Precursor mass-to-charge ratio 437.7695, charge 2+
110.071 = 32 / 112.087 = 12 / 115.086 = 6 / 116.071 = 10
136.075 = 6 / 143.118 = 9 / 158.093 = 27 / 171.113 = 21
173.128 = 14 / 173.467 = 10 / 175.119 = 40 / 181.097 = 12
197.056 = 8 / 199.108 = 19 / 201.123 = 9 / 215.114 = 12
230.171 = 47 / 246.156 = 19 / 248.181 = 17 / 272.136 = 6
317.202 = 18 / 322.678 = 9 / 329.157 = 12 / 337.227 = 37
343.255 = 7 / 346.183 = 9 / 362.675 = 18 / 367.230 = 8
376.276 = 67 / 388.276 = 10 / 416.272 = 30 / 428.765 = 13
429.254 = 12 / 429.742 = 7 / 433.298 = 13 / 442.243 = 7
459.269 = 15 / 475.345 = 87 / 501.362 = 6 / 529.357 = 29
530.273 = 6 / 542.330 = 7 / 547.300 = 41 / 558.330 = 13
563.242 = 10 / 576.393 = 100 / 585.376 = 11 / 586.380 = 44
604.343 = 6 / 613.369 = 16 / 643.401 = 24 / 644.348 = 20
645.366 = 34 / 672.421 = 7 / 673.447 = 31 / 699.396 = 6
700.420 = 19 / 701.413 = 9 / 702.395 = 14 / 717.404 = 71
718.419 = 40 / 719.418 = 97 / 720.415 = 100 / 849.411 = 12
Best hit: (+229.16)-SVLGGGR 99%
Elemental formula: C34[13C]4H68N11[15N]O11; Precursor error: +1.1 ppm; Share of listed intensity explained: 28%; Bond coverage: 6 of 6; Protein's organism: Chlamydomonas reinhardtii; Residues whose order the peaks leave open: none
Fragment ions:
- 112.087: R-NH3 immonium
- 158.093: y1-NH3
- 175.119: y1
- 215.114: y2-NH3
- 230.171: whole tag
- 272.136: y3-NH3
- 317.202: b1
- 329.157: y4-NH3
- 346.183: y4
- 388.276: a2
- 416.272: b2
- 428.765: precursor-H2O(2+)
- 429.254: precursor-NH3(2+)
- 442.243: y5-NH3
- 459.269: y5
- 501.362: a3
- 529.357: b3
- 558.330: y6
- 586.380: b4
- 643.401: b5
- 672.421: a6
- 700.420: b6

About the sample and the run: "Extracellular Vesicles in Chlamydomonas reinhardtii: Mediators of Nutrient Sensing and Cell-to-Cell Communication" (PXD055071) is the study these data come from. Source organism: Chlamydomonas reinhardtii. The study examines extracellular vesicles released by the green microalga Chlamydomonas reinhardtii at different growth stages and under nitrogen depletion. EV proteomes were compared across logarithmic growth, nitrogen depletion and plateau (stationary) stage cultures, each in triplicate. Sample conditions: material: extracellular vesicles from culture medium. The enzyme used for digestion was trypsin. Instrument: Orbitrap Fusion (fragmentation by HCD).